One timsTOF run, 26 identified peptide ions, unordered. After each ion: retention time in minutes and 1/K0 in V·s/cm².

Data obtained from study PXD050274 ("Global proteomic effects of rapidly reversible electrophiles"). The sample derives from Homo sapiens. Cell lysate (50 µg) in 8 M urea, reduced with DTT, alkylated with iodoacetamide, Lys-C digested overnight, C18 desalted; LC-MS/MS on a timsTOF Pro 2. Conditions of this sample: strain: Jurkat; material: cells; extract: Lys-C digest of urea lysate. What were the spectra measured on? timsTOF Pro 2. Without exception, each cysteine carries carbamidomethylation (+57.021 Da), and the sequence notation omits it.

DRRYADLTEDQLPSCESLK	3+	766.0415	28.4	0.905
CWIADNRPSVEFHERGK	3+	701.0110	24.9	0.902
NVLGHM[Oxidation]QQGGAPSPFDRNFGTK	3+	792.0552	26.5	0.988
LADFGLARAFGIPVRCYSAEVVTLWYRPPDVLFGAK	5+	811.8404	51.7	1.055
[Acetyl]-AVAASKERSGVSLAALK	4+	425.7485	25.8	0.742
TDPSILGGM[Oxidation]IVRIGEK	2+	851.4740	34.2	1.153
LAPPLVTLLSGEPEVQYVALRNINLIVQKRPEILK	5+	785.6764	53.3	1.004
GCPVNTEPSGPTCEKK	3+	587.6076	16.2	0.821
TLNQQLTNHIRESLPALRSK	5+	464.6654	31.0	0.772
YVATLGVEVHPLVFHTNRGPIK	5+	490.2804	32.1	0.848
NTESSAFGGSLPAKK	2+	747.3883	21.4	1.050
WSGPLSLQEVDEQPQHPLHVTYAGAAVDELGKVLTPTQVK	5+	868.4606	42.4	1.100
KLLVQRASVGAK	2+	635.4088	17.3	0.967
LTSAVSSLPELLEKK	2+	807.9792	36.0	1.162
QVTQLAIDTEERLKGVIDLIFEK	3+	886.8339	54.7	1.042
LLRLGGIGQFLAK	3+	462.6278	38.8	0.775
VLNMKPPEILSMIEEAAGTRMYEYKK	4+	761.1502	46.5	0.980
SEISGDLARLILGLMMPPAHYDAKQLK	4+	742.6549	52.4	0.969
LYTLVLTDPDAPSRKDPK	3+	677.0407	29.5	0.920
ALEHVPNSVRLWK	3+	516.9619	28.0	0.831
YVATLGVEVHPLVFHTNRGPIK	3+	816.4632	32.1	1.035
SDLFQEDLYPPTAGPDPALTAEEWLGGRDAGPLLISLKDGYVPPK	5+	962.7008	51.0	1.169
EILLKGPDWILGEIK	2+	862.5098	44.1	1.099
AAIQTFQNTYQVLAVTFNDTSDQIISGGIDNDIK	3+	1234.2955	54.7	1.214
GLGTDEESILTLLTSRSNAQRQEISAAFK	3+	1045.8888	44.1	1.227
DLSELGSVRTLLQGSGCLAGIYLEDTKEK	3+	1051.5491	48.1	1.265